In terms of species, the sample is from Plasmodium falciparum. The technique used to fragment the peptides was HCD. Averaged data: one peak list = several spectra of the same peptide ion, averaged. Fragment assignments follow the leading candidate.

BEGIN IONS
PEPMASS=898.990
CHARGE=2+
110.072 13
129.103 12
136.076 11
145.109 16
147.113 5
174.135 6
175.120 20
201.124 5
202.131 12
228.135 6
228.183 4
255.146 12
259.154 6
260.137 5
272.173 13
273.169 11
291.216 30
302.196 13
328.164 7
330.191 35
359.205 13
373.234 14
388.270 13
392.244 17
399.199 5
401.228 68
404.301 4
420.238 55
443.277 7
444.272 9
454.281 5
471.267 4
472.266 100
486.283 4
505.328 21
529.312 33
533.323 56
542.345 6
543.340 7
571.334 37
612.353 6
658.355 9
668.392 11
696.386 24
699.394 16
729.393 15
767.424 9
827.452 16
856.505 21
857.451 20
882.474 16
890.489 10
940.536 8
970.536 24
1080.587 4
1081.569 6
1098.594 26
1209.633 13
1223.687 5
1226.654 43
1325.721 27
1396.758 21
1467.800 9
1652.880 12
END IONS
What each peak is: 175.120 = y1 +R | 272.173 = y2 +P | 359.205 = y3 +S | 529.312 = y5 +GL | 658.355 = y6 +E | 729.393 = y7 +A | 857.451 = y8 +Q | 970.536 = y9 +L | 1098.594 = y10 +Q | 1226.654 = y11 +Q | 1396.758 = y13 +AV | 1467.800 = y14 +A | 202.131 = b1 +(+144.10)-G | 330.191 = b2 +Q | 401.228 = b3 +A | 472.266 = b4 +A | 571.334 = b5 +V | 699.394 = b6 +Q | 827.452 = b7 +Q | 940.536 = b8 +L | 255.146 = y2-NH3 | 454.281 = y4-H2O | 1080.587 = y10-H2O | 1081.569 = y10-NH3 | 1209.633 = y11-NH3 | 174.135 = a1 | 302.196 = a2 | 373.234 = a3 | 444.272 = a4 | 543.340 = a5 | 890.489 = p-NH3²⁺ | 201.124 = internal LS | 228.135 = internal VQ | 145.109 = tag ion
Proposed sequence: (+144.10)-GQAAVQQLQAEGLSPR (very strong)
Calculated monoisotopic mass: 1795.9662 Da
Backbone bonds with an ion: 14 of 15
Order taken from the database: G12-L13